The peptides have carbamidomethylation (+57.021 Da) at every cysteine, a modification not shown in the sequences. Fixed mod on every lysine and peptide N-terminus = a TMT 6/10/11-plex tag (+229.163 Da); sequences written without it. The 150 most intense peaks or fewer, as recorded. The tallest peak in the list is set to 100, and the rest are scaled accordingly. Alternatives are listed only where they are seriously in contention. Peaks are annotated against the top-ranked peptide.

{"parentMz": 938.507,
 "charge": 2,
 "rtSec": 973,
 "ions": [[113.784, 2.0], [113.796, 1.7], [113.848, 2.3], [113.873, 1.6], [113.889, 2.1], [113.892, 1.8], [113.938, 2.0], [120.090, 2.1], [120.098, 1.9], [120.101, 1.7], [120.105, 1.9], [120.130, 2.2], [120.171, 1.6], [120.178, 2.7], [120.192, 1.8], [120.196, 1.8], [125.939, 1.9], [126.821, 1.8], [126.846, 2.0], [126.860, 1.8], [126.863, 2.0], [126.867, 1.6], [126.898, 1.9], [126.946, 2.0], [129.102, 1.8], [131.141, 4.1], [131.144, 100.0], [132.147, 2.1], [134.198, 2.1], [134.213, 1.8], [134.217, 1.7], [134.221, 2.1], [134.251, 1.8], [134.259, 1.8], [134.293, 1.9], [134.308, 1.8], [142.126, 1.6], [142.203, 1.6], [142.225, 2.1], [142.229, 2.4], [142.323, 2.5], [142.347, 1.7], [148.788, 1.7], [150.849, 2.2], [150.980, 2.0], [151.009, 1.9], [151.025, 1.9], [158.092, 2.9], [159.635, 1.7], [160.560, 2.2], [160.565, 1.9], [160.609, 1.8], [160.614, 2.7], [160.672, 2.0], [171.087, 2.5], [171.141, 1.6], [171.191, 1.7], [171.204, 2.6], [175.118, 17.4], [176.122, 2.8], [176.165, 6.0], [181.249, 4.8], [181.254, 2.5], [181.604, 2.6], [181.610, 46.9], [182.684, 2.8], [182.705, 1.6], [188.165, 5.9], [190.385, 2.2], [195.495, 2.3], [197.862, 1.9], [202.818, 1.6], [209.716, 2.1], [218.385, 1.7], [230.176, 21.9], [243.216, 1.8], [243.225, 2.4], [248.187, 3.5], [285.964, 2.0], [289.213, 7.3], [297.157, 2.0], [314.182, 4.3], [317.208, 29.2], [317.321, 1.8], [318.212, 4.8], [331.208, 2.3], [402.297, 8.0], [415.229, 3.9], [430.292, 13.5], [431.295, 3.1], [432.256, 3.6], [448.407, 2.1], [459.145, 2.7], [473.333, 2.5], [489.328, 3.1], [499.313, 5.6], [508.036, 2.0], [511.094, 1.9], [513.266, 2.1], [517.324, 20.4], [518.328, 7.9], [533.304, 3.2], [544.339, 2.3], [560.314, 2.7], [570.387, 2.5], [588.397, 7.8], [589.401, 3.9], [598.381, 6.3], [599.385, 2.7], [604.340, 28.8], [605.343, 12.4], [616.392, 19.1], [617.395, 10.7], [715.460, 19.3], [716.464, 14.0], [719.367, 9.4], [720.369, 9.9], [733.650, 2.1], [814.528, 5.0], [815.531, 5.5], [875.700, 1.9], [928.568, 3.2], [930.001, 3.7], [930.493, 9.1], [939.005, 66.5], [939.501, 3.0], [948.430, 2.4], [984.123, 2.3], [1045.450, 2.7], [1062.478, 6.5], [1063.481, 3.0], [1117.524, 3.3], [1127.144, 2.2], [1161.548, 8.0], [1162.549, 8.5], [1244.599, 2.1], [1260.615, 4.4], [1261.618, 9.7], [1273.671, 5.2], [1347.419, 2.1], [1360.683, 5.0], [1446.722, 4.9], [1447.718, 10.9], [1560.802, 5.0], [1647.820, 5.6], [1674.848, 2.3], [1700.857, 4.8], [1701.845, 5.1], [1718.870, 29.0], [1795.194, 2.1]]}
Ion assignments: 175.118 y1 +R, 331.208 y3 +GV, 432.256 y4 +T, 533.304 y5 +T, 604.340 y6 +A, 719.367 y7 +D, 948.430 y9 +ND, 1062.478 y10 +N, 1161.548 y11 +V, 1260.615 y12 +V, 1446.722 y14 +SV, 317.208 b1 +S, 430.292 b2 +I, 517.324 b3 +S, 616.392 b4 +V, 715.460 b5 +V, 814.528 b6 +V, 928.568 b7 +N, 158.092 y1-NH3, 314.182 y3-NH3, 415.229 y4-NH3, 1045.450 y10-NH3, 499.313 b3-H2O, 598.381 b4-H2O, 402.297 a2, 489.328 a3, 930.001 p-NH3^2, 459.145 internal-NNDD, 131.141 tag reporter, 131.144 tag reporter, 132.147 tag reporter 13C, 176.122 y1 13C, 318.212 b1 13C, 431.295 b2 13C, 518.328 b3 13C, 599.385 b4-H2O 13C, 605.343 y6 13C, 617.395 b4 13C, 716.464 b5 13C, 1063.481 y10 13C, 1162.549 y11 13C
Proposed peptide: SISVVVNNDDATTGVR
Estimated confidence: very strong
Mods: only the fixed ones | Chemical formula: C75[13C]4H135N22[15N]O29 | Intensity explained: 48% | Backbone bonds with an ion: 13 of 15 | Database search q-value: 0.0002 | Neutral mass: 1874.999 Da | Order not shown by the fragments: N8-D9, G14-V15

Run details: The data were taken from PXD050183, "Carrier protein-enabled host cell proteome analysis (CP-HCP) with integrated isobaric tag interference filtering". Source organism: Escherichia coli. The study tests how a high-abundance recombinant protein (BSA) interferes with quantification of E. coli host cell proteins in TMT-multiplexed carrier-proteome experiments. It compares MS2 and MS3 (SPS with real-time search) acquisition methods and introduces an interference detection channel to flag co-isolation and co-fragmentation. Sample conditions: strain: DH5-alpha; material: cell lysate digest; medium: LB broth. The sample was digested using trypsin. Spectra from Orbitrap Fusion, fragmentation method HCD.